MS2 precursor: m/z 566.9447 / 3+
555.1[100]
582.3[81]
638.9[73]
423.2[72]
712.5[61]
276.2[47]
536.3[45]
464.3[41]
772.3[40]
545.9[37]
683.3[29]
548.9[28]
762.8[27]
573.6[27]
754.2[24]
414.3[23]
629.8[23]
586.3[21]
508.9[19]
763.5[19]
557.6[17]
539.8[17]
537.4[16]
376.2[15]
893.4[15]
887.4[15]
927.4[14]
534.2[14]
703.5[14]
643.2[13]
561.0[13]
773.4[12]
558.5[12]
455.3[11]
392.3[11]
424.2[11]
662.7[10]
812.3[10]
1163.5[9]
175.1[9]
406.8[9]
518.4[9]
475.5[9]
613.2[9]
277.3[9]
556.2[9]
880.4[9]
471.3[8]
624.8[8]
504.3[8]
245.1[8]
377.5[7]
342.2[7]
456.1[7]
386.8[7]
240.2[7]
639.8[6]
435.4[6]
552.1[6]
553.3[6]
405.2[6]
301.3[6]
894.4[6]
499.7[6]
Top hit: [TMT6plex]-AIGDGEDEM[Oxidation]LFTR
Probability correct: 0.99
Lower-ranked matches: none found
Monoisotopic mass: 1697.8133 Da
Mass error: -0.6 ppm
Share of listed intensity explained: 65%
Backbone bonds with an ion: 11 of 12
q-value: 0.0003
Neutral mass: 1697.812 Da
Order not shown by the fragments: G5-E6
Matched peaks: 175.1 = y1 | 276.2 = y2 | 301.3 = b1 | 342.2 = y5^2 | 386.8 = b6^2 | 405.2 = y3-H2O | 406.8 = y6^2 | 414.3 = b2 | 423.2 = y3 | 424.2 = y3 13C | 435.4 = b7-H2O^2 | 455.3 = y7-H2O^2 | 464.3 = y7^2 | 471.3 = b3 | 499.7 = b8-H2O^2 | 508.9 = b8^2 | 536.3 = y4 | 537.4 = y4 13C | 557.6 = y9^2 | 561.0 = parent-H2O^3 | 582.3 = b9^2 | 586.3 = b4 | 629.8 = b10-H2O^2 | 638.9 = b10^2 | 643.2 = y11^2 or b5 | 683.3 = y5 | 703.5 = b11-H2O^2 | 712.5 = b11^2 | 762.8 = b12^2 | 772.3 = b6 | 773.4 = b6 13C | 812.3 = y6 | 887.4 = b7 | 927.4 = y7 | 1163.5 = b9

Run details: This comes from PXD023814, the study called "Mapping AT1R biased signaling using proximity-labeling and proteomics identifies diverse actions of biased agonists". Material from Homo sapiens was analysed. Sample details: material: cells (streptavidin-enriched proximity-labeled proteins); genotype: doxycycline-inducible AT1R-APEX overexpression; extract: biotin-streptavidin enrichment; method: TMT multiplexed labeling, Orbitrap. Digestion protease: trypsin. Fragmented using CID. MS2 resolution: low (0.5 m/z tolerance).